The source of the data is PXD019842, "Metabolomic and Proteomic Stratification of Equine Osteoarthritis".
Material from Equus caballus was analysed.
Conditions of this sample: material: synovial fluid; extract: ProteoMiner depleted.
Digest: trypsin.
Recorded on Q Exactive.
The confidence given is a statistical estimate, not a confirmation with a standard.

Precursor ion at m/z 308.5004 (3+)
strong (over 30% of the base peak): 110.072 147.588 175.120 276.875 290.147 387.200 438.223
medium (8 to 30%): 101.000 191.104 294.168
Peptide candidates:
- RHSGVPDR, 0.99
Formula: C37H62N16O12 | Calculated monoisotopic mass: 922.4733 Da | Error: +6.5 ppm | Matched intensity: 86% | Bonds covered: 6 of 7 | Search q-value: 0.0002 | Source protein: Immmunoglobulin lambda light chain variable region (IGL, A0A0A1E6J6) | Protein positions: 68-75
Peak identities: immonium H (110.072); b2++ (147.588); y1 (175.120); b3++ (191.104); y2 (290.147); b2 (294.168); y3 (387.200); b4 (438.223)